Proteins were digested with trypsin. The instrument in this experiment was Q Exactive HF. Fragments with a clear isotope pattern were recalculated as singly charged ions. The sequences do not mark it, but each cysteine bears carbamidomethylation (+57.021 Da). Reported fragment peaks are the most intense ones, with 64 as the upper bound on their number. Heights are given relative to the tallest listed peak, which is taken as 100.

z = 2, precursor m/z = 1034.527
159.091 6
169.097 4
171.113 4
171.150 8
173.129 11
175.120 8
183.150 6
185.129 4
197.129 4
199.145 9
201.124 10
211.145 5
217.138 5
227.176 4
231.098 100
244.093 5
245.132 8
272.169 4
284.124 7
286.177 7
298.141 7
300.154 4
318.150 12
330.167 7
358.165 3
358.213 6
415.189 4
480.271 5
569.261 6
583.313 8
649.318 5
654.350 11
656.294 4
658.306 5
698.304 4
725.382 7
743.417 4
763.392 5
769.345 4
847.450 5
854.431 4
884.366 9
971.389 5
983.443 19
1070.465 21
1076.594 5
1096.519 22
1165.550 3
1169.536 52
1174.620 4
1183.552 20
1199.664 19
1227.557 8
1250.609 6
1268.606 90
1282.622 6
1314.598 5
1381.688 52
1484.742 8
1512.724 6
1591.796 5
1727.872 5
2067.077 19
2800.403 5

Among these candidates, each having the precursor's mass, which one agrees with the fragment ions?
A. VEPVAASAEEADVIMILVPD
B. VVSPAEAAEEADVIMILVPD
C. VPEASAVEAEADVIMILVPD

VVSPAEAAEEADVIMILVPD, option B. Matched ions (b and y): 9 for A, 12 for B and 9 for C.

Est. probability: 99%
Matched peaks:
internal PA	169.097
a2	171.150
internal VP	197.129
b2	199.145
internal IM-CO	217.138
internal IL	227.176
y2	231.098
internal IM	245.132
b3	286.177
internal PAE	298.141
y3	330.167
internal PAEAAE	569.261
b6	583.313
b7	654.350
b8	725.382
b9	854.431
b12	1169.536
b13	1268.606
b14	1381.688
a15	1484.742
b15	1512.724